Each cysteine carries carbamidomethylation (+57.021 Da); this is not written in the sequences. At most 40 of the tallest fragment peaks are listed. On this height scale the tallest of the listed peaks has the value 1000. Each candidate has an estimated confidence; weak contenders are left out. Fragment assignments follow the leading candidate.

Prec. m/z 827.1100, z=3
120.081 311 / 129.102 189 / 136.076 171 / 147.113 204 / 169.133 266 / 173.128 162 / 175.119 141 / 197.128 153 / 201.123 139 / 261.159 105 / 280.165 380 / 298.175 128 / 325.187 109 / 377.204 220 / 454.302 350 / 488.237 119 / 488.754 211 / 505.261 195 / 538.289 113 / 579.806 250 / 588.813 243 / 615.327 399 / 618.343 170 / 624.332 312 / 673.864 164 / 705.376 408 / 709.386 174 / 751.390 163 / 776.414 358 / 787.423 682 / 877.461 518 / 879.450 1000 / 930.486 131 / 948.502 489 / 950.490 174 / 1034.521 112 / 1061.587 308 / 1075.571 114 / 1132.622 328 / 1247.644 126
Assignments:
| m/z | ion |
|---|---|
| 147.113 | y1 +K |
| 377.204 | y3 +TE |
| 505.261 | y4 +Q |
| 618.343 | y5 +L |
| 705.376 | y6 +S |
| 776.414 | y7 +A |
| 877.461 | y8 +T |
| 948.502 | y9 +A |
| 1061.587 | y10 +L |
| 1132.622 | y11 +A |
| 751.390 | b7 |
| 879.450 | b8 +Q |
| 488.754 | b9^2+ +P |
| 1075.571 | b10 +V |
| 538.289 | b10^2+ |
| 588.813 | b11^2+ +T |
| 624.332 | b12^2+ +A |
| 673.864 | b13^2+ +V |
| 709.386 | b14^2+ +A |
| 129.102 | y1-H2O |
| 488.237 | y4-NH3 |
| 930.486 | y9-H2O |
| 579.806 | b11-H2O^2+ |
| 615.327 | b12-H2O^2+ |
| 169.133 | int PV-CO |
| 173.128 | int VT-CO |
| 197.128 | int PV |
| 201.123 | int VT |
| 280.165 | int PVT-H2O |
| 298.175 | int PVT |
| 325.187 | int QPV |
Rank 1: MQLHGIAQPVTAVALATASLQTEK with an M+1 precursor, 90%
Theoretical neutral mass: 2477.3312 Da
Share of listed intensity explained: 79%
Source protein: GA-binding protein alpha chain (GABPA, Q06546)
Position in protein: 429-452
Taxon: Homo sapiens
Observed mass: 2478.308 Da (M+1 peak)
Residues the ladder does not order: M1-A7, T22-E23

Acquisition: Sample source (organism): Homo sapiens. Experimental condition: run type: fraction series; strain: HEK293; material: cells; dose: 250 µg peptide; fraction: 06. Proteolysis: trypsin. The method of fragmentation was HCD.